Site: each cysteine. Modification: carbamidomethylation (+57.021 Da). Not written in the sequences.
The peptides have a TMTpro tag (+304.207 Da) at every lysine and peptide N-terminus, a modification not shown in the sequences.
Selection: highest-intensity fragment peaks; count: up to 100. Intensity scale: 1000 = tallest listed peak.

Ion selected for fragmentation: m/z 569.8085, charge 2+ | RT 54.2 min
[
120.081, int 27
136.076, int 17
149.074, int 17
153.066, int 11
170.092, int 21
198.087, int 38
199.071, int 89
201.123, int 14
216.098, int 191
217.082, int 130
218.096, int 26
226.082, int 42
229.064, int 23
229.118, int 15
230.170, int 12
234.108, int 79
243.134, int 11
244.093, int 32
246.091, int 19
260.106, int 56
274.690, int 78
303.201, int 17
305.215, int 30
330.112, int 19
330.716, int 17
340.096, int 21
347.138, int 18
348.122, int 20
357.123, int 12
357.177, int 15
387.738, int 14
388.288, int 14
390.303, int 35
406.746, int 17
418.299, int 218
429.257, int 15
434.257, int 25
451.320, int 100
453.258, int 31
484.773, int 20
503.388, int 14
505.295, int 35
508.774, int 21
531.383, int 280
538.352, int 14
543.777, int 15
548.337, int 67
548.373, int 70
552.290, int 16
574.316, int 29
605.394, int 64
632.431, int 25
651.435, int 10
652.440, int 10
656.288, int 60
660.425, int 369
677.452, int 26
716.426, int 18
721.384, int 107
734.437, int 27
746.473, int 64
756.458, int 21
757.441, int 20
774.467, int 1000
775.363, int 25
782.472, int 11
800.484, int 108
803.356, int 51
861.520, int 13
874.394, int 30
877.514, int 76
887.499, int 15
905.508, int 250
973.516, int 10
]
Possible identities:
- LLENMQS (0.98)
Mods: only the fixed ones | Formula: C42[13C]7H84N10[15N]2O16S | Calculated monoisotopic mass: 1137.6024 Da | Error: -0.0 ppm | Bond coverage: 5 of 6 | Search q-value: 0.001 | From protein: Protein MON2 homolog (Mon2, Q80TL7) | Measured neutral mass: 1137.602 Da
Interpreted peaks: 216.098 y2-H2O, 217.082 y2-NH3, 218.096 internal NM-CO, 226.082 internal EN-H2O, 234.108 y2, 243.134 internal LE, 244.093 internal EN, 246.091 internal NM, 260.106 internal MQ, 305.215 intact tag, 347.138 y3-H2O, 348.122 y3-NH3, 357.177 internal LEN, 390.303 a1, 418.299 b1, 503.388 a2, 531.383 b2, 632.431 a3, 660.425 b3, 746.473 a4, 756.458 b4-H2O, 757.441 b4-NH3, 774.467 b4, 877.514 a5, 887.499 b5-H2O, 905.508 b5

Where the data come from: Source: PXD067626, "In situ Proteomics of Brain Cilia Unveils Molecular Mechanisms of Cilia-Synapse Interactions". Sample origin: Mus musculus. Conditions of this sample: extract: streptavidin-enriched biotinylated proteins; fraction: fraction 5. The digesting enzyme was trypsin. Fragmentation: HCD.